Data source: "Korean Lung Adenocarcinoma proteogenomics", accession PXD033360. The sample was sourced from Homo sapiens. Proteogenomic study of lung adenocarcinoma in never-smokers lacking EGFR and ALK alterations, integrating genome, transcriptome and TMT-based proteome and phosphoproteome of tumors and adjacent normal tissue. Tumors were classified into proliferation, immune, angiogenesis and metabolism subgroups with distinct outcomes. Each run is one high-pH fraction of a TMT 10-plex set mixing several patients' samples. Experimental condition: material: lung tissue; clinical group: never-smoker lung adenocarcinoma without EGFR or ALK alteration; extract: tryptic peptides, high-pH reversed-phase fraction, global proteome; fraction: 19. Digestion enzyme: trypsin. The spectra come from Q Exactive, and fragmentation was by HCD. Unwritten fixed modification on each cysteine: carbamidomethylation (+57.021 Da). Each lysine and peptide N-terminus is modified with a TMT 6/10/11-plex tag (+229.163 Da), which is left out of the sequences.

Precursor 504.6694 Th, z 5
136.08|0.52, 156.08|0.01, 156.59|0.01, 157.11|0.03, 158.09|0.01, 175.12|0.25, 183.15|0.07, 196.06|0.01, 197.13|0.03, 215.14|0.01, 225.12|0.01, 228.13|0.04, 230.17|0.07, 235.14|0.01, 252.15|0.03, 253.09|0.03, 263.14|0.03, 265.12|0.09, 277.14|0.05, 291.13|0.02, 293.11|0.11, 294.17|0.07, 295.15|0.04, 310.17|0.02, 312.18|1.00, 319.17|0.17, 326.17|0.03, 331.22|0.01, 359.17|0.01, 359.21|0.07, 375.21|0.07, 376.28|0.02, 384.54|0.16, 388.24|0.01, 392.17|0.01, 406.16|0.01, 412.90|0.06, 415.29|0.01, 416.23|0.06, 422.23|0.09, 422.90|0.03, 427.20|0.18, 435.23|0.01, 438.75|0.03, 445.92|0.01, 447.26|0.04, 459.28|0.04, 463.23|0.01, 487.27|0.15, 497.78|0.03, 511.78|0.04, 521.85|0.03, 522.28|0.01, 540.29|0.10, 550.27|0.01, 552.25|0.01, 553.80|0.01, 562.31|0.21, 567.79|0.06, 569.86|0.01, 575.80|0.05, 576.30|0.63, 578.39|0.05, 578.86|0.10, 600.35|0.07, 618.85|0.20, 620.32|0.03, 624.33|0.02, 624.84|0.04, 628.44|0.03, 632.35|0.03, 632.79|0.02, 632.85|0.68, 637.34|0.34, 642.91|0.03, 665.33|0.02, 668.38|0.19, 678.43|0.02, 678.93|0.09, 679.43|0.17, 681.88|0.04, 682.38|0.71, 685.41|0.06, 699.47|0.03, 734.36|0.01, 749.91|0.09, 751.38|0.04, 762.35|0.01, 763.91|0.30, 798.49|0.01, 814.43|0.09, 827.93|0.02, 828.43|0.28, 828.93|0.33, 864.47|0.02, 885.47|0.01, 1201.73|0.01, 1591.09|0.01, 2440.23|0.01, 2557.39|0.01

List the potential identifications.
1. EGAIHREELVYELNPLDHR | almost certain

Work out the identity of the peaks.
136.08	immonium Y
156.59	y2++
157.11	y1-H2O
158.09	y1-NH3
175.12	y1
228.13	LN internal
230.17	whole tag
235.14	VY-CO internal
253.09	DH internal
263.14	VY internal
265.12	YE-CO internal
293.11	YE internal
294.17	y2-H2O
295.15	y2-NH3
310.17	y5-H2O++
312.18	y2
319.17	y5++
326.17	PLD internal
331.22	a1
359.21	b1
384.54	b8+++
388.24	a2
416.23	b2
422.23	b9+++
427.20	y3
438.75	b6-NH3++
447.26	b6++
459.28	a3
463.23	PLDH internal
487.27	b3
511.78	b7++
522.28	y4-H2O
540.29	y4
552.25	HREE internal
567.79	b8-NH3++
576.30	b8++
600.35	b4
624.33	b9-NH3++
632.85	b9++
637.34	y5
682.38	b10++
734.36	y6-NH3
751.38	y6
763.91	b11++
828.43	b12++
828.93	b12++ isotope
864.47	y7

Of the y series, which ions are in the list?
y1, y2, y3, y4, y5, y6 and y7.

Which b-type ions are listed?
b1, b2, b3, b4, b6, b7, b8, b9, b10, b11 and b12.

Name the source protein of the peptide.
Complement C4-A (C4A, P0C0L4), residues 936 to 954 (not unique: other genes encoding it, 1).